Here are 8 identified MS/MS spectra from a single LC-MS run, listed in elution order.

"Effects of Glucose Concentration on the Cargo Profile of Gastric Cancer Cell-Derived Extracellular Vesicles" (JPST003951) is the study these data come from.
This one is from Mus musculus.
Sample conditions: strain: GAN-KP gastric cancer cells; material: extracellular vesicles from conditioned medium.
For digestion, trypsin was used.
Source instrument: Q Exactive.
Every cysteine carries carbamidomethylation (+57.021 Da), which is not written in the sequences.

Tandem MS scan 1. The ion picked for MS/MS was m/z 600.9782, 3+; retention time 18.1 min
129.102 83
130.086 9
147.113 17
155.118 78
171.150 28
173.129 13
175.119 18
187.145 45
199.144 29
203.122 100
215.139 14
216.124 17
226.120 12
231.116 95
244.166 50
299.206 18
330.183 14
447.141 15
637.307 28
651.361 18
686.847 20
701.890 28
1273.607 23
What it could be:
1) VMVVVTDGESHDGSKLK | 90%
Modified residues: none | Calculated mass: 1799.9087 Da | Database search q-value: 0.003 | Order not shown by the fragments: V1-M2, T6-L16
Fragment annotation: 129.10 y1-H2O; 130.09 y1-NH3; 147.11 y1; 203.12 a2; 231.12 b2; 330.18 b3; 637.31 y12 2+; 686.85 y13 2+; 1273.61 y12

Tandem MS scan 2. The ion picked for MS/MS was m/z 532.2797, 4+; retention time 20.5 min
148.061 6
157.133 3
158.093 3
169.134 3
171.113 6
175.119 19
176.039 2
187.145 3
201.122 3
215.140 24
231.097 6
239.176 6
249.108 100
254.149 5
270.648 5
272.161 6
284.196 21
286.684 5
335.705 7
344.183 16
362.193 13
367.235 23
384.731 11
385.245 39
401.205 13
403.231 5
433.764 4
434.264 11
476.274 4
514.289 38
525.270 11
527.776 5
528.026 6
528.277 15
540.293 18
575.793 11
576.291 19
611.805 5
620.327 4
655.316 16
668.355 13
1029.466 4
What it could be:
1) QFGRKPVVGQCTIDHLDR | 90%
Modified residues: only the fixed ones | Calculated mass: 2125.0851 Da | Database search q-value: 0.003 | Order not shown by the fragments: Q1-Q10, C11-I13, L16-D17
Fragment annotation: 158.09 y1-NH3; 175.12 y1; 270.65 y4 2+; 403.23 y3; 476.27 b9-H2O 2+; 527.78 parent-H2O 4+; 528.03 parent-NH3 4+; 528.28 parent-NH3 4+ isotope; 540.29 y4; 620.33 b11-H2O 2+; 655.32 y5; 1029.47 y8

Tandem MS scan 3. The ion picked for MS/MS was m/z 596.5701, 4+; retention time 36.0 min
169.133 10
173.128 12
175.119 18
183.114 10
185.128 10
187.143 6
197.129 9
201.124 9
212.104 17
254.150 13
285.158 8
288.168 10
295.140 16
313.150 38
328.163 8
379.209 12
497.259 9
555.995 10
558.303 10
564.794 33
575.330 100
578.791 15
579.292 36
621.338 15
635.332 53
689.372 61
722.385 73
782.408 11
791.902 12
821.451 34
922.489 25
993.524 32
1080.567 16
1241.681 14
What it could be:
1) KVIEDRDHYIPNTLNPVFGR | 90%
Modified residues: none | Calculated mass: 2382.2444 Da | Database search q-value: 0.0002 | Order not shown by the fragments: K1-H8, P11-L14, P16-V17, F18-G19
Fragment annotation: 169.13 int. PV-CO; 175.12 y1; 197.13 int. PV; 212.10 int. PN; 288.17 y5 2+; 295.14 int. PNT-H2O; 313.15 int. PNT; 379.21 y3; 497.26 b8 2+; 558.30 y5-NH3; 575.33 y5; 578.79 b9 2+; 635.33 b10 2+; 689.37 y6

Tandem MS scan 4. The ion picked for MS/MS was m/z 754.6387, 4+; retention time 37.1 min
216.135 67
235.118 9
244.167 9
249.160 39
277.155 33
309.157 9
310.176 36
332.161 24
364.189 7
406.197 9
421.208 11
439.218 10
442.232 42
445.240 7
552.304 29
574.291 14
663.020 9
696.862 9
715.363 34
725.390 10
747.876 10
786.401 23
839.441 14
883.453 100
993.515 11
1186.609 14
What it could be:
1) YLSKPPKDWQPHISPAGTEPAYIEYK | 90%
Modified residues: none | Calculated mass: 3014.5178 Da | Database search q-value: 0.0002 | Order not shown by the fragments: Y1-L2, K4-S14, P15-E19, Y25-K26
Fragment annotation: 216.14 int. SK; 235.12 int. PH; 249.16 a2; 277.16 b2; 310.18 y2; 332.16 int. PAY; 364.19 b3; 406.20 int. YIE; 421.21 y3-H2O; 439.22 y3; 442.23 y7 2+; 552.30 y4; 574.29 int. PAYIE; 715.36 y5; 786.40 y6; 839.44 b14 2+; 883.45 y7; 993.52 b18-H2O 2+

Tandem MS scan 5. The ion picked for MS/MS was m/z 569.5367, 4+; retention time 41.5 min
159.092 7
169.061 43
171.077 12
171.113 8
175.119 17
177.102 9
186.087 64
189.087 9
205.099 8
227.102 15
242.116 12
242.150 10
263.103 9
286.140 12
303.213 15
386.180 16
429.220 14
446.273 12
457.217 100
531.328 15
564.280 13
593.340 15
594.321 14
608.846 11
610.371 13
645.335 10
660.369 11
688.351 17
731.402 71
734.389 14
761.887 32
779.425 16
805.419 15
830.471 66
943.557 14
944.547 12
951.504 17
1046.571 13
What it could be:
1) NRDAPEGGFDAVLQAAVCKEK | 90%
Modified residues: only the fixed ones | Calculated mass: 2274.1063 Da | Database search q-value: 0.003 | Order not shown by the fragments: N1-D3, P5-D10, A11-V12, L13-Q14, A16-V17, C18-K21
Fragment annotation: 242.15 int. AAV; 286.14 int. DAV; 386.18 b3; 429.22 a4; 457.22 b4; 564.28 y4; 608.85 y11 2+; 645.34 y5-H2O; 734.39 y6; 805.42 y7; 1046.57 y9

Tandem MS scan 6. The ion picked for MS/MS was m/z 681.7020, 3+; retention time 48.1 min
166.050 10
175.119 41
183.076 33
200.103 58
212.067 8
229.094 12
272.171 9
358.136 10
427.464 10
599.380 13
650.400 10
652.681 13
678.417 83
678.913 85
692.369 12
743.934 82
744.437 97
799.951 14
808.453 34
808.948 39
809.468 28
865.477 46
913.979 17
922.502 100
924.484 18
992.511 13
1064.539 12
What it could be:
1) AQNNEMGTSVLIMRPILR | 90%
Modified residues: none | Calculated mass: 2042.0765 Da | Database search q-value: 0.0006 | Order not shown by the fragments: A1-Q2, G7-T8, S9-L17
Fragment annotation: 175.12 y1; 183.08 b2-NH3; 200.10 b2; 229.09 int. NN; 358.14 int. NNE; 599.38 y10 2+; 678.42 y12 2+; 678.91 y12 2+ isotope; 743.93 y13 2+; 744.44 y13 2+ isotope; 808.45 y14 2+; 808.95 y14 2+ isotope; 865.48 y15 2+; 913.98 y16-NH3 2+; 922.50 y16 2+

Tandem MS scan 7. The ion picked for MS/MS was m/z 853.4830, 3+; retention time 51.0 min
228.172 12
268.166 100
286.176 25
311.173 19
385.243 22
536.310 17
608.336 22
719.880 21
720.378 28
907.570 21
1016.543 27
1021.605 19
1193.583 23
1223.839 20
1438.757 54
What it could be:
1) ATLVKPTPVNVPVSQKFTDLFEK | 90%
Modified residues: none | Calculated mass: 2557.4156 Da | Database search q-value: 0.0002 | Order not shown by the fragments: A1-L3, K5-V9, P12-D19, L20-K23
Fragment annotation: 228.17 int. VK; 268.17 b3-H2O; 286.18 b3; 311.17 int. PVN; 385.24 b4; 536.31 y4; 608.34 int. PTPVNV; 719.88 y12 2+; 720.38 y12 2+ isotope; 907.57 b9; 1021.61 b10; 1438.76 y12

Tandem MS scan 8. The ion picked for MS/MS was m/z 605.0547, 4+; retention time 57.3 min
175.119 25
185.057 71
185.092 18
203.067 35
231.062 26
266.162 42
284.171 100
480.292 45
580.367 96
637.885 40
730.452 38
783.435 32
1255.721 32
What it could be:
1) DDFSNCLYQDLRIPLSPVHK | 90%
Modified residues: only the fixed ones | Calculated mass: 2416.1845 Da | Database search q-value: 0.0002 | Order not shown by the fragments: F3-L7, Y8-Q9, L11-S16, P17-V18, H19-K20
Fragment annotation: 185.09 int. SP; 203.07 a2; 231.06 b2; 266.16 y2-H2O; 284.17 y2; 480.29 y4; 580.37 y10 2+; 637.89 y11 2+; 783.44 y13 2+